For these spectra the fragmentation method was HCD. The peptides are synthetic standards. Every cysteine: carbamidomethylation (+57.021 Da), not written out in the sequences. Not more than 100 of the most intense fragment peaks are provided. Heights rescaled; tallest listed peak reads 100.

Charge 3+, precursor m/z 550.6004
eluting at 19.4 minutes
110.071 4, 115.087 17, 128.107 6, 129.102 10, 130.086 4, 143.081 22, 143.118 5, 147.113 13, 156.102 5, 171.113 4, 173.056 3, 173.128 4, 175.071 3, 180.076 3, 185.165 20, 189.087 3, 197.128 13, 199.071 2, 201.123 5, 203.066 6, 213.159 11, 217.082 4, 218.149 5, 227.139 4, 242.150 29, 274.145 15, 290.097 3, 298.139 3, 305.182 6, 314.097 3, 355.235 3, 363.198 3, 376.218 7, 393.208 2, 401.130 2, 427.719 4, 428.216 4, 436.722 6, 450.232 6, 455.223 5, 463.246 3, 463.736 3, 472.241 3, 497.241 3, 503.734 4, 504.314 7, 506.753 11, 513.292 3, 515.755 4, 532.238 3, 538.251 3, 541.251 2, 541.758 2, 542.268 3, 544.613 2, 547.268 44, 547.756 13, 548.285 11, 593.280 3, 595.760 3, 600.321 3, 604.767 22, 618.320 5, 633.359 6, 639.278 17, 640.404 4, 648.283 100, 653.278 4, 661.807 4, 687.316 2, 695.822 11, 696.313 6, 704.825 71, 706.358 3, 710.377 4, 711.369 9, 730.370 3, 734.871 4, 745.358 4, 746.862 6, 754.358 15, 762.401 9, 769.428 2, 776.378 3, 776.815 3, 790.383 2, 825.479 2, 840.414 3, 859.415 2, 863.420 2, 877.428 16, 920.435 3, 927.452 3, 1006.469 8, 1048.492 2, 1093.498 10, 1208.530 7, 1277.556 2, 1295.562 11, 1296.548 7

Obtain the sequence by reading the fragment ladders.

The 3+ precursor ion, m/z 550.6004, has neutral mass 1648.779 Da.

y ions in order from the C-terminus, measured from water plus a proton (19.018):
y1 147.113: +128.095 = K
y2 218.149: +71.036 = A
y3 305.182: +87.033 = S
y4 376.218: +71.036 = A
y5 504.314: +128.096 = K
y6 633.359: +129.045 = E
y7 762.401: +129.042 = E
y8 877.428: +115.027 = D
y9 1006.469: +129.041 = E
y10 1093.498: +87.029 = S
y11 1208.530: +115.032 = D
y12 1295.562: +87.032 = S
End of the y ladder to MH+: 354.22 = unidentified residues

b series, read from the N-terminus, starting from a proton (1.007):
b2 143.081: +142.074 = maybe A + A
b3 242.150: +99.069 = V
b4 355.235: +113.085 = L/I

These singly charged ions give only part of the sequence: [gap 142.074]VLSDSEDEEKASAK. L is written for L/I.

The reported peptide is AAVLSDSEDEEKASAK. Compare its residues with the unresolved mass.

142.074 Da is AA, whose residues add up to 142.074.
Its calculated mass is 1648.779 Da, and the precursor gives 1648.779.

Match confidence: near certain
Annotation:
| m/z | ion |
|---|---|
| 147.113 | y1 |
| 218.149 | y2 |
| 305.182 | y3 |
| 376.218 | y4 |
| 504.314 | y5 |
| 633.359 | y6 |
| 762.401 | y7 |
| 877.428 | y8 |
| 1006.469 | y9 |
| 503.734 | y9++ |
| 1093.498 | y10 |
| 1208.530 | y11 |
| 604.767 | y11++ |
| 1295.562 | y12 |
| 648.283 | y12++ |
| 704.825 | y13++ |
| 754.358 | y14++ |
| 143.081 | b2 |
| 242.150 | b3 |
| 355.235 | b4 |
| 129.102 | y1-H2O |
| 130.086 | y1-NH3 |
| 201.123 | y2-NH3 |
| 859.415 | y8-H2O |
| 538.251 | y10-H2O++ |
| 595.760 | y11-H2O++ |
| 1277.556 | y12-H2O |
| 639.278 | y12-H2O++ |
| 695.822 | y13-H2O++ |
| 696.313 | y13-NH3++ |
| 115.087 | a2 |
| 143.118 | int. AV-CO |
| 171.113 | int. AV |
| 175.071 | int. SD-CO |
| 185.165 | int. VL-CO |
| 189.087 | int. SE-CO |
| 199.071 | int. SE-H2O |
| 203.066 | int. SD |
| 213.159 | int. VL |
| 217.082 | int. SE |
| 290.097 | int. SDS |